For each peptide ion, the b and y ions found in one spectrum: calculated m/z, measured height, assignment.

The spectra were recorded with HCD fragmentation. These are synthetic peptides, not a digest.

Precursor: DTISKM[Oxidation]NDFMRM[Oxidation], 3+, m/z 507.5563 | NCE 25
166.05	29 <y1+>
217.08	26 <b2+>
300.64	2 <y4++>
322.15	2 <y2+>
330.17	3 <b3+>
453.19	12 <y3+>
461.20	2 <b8++>
552.74	13 <y8++>
596.25	100 <y9++>
600.26	18 <b10++>
600.26	18 <y4+>
652.79	96 <y10++>
715.29	4 <y5+>
921.40	4 <b8+>
976.37	5 <y7+>

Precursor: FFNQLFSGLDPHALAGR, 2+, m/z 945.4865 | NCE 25
175.12	4 <y1+>
232.14	11 <y2+>
295.14	7 <b2+>
303.18	16 <y3+>
409.19	7 <b3+>
416.26	17 <y4+>
487.30	11 <y5+>
537.25	17 <b4+>
624.36	4 <y6+>
650.33	27 <b5+>
721.41	100 <y7+>
741.40	4 <y14++>
797.40	13 <b6+>
798.42	20 <y15++>
836.44	24 <y8+>
871.95	5 <y16++>
884.43	6 <b7+>
941.45	3 <b8+>
949.52	6 <y9+>
1006.54	30 <y10+>
1054.54	9 <b9+>
1093.57	50 <y11+>
1169.56	32 <b10+>
1240.64	67 <y12+>
1353.73	21 <y13+>
1403.67	5 <b12+>
1474.71	6 <b13+>
1481.79	4 <y14+>
1587.80	10 <b14+>
1658.83	7 <b15+>

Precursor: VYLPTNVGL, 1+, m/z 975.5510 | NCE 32
189.12	2 <y2+>
263.14	74 <b2+>
288.19	8 <y3+>
376.22	36 <b3+>
402.23	9 <y4+>
473.28	3 <b4+>
503.28	5 <y5+>
574.32	3 <b5+>
600.34	100 <y6+>
688.37	13 <b6+>
713.42	20 <y7+>
787.43	11 <b7+>

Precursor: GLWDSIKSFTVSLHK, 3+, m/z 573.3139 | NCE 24
147.11	2 <y1+>
171.11	13 <b2+>
284.17	1 <y2+>
342.71	2 <y6++>
357.19	4 <b3+>
397.26	1 <y3+>
416.24	1 <y7++>
444.23	1 <b8++>
459.76	1 <y8++>
484.29	8 <y4+>
523.80	2 <y9++>
580.35	4 <y10++>
583.36	6 <y5+>
623.86	17 <y11++>
681.37	49 <y12++>
684.40	11 <y6+>
774.41	100 <y13++>
831.47	1 <y7+>
887.46	1 <b8+>
918.50	2 <y8+>
1046.60	1 <y9+>

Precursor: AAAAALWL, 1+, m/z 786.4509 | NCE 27
143.08	1 <b2+>
214.12	7 <b3+>
285.16	22 <b4+>
318.18	13 <y2+>
356.19	75 <b5+>
431.27	8 <y3+>
469.28	100 <b6+>
502.30	3 <y4+>
573.34	2 <y5+>
644.38	1 <y6+>
655.36	49 <b7+>